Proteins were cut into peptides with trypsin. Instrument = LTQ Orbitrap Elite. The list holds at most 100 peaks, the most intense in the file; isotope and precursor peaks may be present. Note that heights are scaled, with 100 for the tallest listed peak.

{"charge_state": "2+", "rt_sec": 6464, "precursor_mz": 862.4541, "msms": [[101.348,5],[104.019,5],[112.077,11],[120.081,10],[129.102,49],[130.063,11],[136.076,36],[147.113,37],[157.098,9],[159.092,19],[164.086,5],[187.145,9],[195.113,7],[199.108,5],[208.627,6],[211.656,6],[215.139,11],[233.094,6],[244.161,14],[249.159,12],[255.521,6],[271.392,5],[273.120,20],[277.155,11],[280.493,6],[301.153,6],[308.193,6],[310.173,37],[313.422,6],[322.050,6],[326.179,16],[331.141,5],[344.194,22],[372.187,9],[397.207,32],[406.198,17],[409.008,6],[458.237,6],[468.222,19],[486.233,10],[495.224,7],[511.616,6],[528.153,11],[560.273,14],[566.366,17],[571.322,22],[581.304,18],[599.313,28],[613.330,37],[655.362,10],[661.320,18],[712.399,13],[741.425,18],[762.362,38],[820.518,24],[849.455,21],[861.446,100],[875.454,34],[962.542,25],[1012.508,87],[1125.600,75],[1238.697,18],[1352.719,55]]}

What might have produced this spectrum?
VGSGAGGIIHLTTYSYK
Probability: 99%

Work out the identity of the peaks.
y1 = 147.113, y2 = 310.173, y3 = 397.207, y4 = 560.273, y5 = 661.320, y6 = 762.362, y7 = 875.454, y8 = 1012.508, y9 = 1125.600, y10 = 1238.697, y12 = 1352.719, b2 = 157.098, b4 = 301.153, b5 = 372.187, b7 = 486.233, b8 = 599.313, b9 = 712.399, b10 = 849.455, b11 = 962.542, b7-18 = 468.222, b8-18 = 581.304, a2 = 129.102, a5 = 344.194, a7 = 458.237, a8 = 571.322, int. LT-28 = 187.145, int. LT = 215.139, int. GSGA = 273.120, Y immonium = 136.076

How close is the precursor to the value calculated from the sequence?
Calculated m/z: 862.4543; error: -0.3 ppm.

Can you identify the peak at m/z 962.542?
m/z 962.542, ion b11, the first 11 residues (VGSGAGGIIHL), charge 1+.

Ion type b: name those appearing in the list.
b2, b4, b5, b7, b8, b9, b10 and b11.

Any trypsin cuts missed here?
None were missed.